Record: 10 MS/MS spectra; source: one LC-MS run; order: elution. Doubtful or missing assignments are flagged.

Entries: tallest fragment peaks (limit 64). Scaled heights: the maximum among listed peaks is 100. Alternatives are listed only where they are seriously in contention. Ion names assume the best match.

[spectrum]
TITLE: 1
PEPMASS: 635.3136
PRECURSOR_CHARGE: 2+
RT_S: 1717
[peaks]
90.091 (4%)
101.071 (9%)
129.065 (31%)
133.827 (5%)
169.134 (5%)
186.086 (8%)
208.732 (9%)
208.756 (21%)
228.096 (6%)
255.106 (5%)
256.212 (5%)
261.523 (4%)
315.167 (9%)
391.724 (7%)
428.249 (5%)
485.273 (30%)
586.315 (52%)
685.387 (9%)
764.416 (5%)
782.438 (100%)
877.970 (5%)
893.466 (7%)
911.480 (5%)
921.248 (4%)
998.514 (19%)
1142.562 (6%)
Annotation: y6 685.387, y7 782.438, y7²⁺ 391.724, y8 911.480, y9 998.514, y8-H2O 893.466
Ranking:
#1 [+42.0106]-TAGSEPGWGPLR, 90%
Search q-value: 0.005 | Source protein: Glucosamine 6-phosphate N-acetyltransferase (GNPNAT1, A0ABI7WRL9)

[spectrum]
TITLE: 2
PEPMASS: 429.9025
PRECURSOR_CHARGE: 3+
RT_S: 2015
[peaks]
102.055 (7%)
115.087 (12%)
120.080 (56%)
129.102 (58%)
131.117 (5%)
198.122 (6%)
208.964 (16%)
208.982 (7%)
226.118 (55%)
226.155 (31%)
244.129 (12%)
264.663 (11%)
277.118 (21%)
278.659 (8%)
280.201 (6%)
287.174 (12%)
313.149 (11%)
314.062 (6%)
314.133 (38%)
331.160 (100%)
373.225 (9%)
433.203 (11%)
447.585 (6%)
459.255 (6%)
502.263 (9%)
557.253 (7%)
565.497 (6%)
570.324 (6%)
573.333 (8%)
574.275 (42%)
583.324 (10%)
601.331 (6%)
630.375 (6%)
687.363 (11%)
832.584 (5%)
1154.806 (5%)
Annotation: no ion series assigned
Ranking: none found

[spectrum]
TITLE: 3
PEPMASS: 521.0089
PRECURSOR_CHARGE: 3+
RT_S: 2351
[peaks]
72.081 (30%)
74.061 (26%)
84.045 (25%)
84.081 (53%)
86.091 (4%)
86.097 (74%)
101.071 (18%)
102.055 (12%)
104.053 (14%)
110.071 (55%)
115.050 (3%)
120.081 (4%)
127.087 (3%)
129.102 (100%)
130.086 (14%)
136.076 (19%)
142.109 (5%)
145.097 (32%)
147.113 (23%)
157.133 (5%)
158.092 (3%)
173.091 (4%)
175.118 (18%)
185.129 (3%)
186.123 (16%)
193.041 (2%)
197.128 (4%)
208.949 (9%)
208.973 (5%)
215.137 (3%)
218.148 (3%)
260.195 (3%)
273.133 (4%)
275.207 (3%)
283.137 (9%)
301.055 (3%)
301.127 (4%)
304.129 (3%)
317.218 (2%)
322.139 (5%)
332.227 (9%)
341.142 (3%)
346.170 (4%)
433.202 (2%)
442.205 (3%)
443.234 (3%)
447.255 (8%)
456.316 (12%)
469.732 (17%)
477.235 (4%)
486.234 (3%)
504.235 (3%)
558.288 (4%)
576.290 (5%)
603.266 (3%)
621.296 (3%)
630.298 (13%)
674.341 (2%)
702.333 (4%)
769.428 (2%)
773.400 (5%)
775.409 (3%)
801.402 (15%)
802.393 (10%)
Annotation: no ion series assigned
Ranking: unassigned

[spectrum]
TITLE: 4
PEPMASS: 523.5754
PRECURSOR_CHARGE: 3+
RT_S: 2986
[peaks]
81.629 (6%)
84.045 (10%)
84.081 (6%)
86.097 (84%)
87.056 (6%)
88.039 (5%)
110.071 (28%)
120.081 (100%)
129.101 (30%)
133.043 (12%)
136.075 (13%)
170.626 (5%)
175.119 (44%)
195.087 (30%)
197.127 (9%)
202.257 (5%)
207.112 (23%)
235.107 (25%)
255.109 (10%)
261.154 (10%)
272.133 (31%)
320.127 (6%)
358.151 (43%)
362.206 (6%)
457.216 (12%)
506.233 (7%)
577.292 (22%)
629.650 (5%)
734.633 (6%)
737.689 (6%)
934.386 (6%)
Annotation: y2 261.154, y3 362.206, y6 577.292, b2 195.087, b3 358.151, b4 457.216, y1-H2O 129.101, imm K-NH3 84.081, imm L/I 86.097, imm N 87.056, imm D 88.039, imm H 110.071, imm F 120.081, imm C(cam) 133.043, imm Y 136.075
Ranking:
#1 GHYVLC[+57.0215]DFGSATNK, 90%
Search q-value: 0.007 | Source protein: AP2-associated protein kinase 1 (AAK1, A0ABI7ZE85)

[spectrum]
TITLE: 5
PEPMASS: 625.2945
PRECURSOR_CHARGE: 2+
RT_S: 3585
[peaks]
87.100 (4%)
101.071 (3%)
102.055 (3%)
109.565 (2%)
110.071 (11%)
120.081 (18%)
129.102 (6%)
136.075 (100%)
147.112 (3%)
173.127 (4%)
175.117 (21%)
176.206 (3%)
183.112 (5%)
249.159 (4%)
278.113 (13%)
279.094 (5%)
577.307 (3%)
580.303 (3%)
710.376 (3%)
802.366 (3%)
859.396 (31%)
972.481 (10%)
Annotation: y1 175.117, y6 802.366, y7 859.396, y8 972.481, b3 278.113, imm E 102.055, imm F 120.081, imm Y 136.075
Ranking:
#1 GGYIGSTYFER, 80%
#2 something else, 20%

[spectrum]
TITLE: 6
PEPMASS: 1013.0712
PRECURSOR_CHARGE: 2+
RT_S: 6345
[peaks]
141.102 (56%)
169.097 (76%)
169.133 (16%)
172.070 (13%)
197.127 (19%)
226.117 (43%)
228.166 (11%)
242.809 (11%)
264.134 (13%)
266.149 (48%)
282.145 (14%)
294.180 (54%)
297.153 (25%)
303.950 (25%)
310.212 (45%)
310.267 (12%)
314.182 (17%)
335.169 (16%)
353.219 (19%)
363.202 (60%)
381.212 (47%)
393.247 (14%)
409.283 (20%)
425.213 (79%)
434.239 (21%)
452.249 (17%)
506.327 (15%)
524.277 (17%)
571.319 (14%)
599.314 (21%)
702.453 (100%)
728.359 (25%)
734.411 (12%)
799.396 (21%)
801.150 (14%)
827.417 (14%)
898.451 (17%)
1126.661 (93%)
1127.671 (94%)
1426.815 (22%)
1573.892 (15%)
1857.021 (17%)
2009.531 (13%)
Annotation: no ion series assigned
Ranking: unassigned
Part of the spectrum fits: APPSVFAEVPQAQPVLVFK/2 at m/z 1012.58, with b2 169.097, b3 266.149, y2 294.180, y3 393.247, b5 452.249, y6 702.453, b8 799.396, y10 1126.661

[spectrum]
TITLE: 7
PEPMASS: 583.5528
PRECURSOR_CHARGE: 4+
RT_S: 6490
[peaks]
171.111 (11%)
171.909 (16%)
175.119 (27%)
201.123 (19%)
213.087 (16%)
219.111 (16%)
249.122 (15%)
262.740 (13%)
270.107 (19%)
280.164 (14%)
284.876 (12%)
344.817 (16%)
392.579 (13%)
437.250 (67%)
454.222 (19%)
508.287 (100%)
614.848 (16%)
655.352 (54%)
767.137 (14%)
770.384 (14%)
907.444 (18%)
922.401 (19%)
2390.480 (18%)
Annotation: no ion series assigned
Ranking: no peptide assigned

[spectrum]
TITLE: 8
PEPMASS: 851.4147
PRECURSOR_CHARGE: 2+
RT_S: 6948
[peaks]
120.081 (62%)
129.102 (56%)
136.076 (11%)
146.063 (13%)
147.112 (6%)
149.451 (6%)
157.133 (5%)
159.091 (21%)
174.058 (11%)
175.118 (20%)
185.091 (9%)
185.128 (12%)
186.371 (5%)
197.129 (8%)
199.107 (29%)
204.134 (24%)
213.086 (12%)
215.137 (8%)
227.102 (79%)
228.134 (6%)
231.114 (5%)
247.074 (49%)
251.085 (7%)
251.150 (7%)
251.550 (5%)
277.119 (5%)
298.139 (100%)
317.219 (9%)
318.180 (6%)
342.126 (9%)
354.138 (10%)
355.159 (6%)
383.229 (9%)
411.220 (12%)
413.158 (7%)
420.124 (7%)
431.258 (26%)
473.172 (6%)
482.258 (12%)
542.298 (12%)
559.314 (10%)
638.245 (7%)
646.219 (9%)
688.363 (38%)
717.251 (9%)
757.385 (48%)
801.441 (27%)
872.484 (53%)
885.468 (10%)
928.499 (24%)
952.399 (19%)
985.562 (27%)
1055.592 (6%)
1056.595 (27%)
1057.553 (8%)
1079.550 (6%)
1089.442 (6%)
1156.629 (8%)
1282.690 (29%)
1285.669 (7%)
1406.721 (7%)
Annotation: no ion series assigned
Ranking: unassigned

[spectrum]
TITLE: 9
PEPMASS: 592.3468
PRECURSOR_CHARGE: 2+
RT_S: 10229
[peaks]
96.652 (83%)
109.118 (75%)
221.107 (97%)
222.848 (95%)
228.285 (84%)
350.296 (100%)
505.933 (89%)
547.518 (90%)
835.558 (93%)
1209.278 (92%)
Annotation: y7 835.558
Ranking:
#1 FNSILALHLR, 30%
#2 something else, 70%

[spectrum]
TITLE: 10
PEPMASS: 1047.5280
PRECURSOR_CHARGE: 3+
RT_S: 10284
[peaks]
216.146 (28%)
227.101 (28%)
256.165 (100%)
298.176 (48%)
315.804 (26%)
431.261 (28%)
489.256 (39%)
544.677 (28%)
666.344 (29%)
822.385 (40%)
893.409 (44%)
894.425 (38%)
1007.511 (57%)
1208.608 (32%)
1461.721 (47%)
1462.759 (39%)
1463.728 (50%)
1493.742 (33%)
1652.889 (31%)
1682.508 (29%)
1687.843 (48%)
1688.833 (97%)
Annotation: no ion series assigned
Ranking: no reliable match

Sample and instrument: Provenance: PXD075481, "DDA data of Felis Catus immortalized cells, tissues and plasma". Origin (species): Felis catus. Sample details: material: brain tissue; health: healthy. The protease used was trypsin. Which instrument and fragmentation? Q Exactive HF and HCD.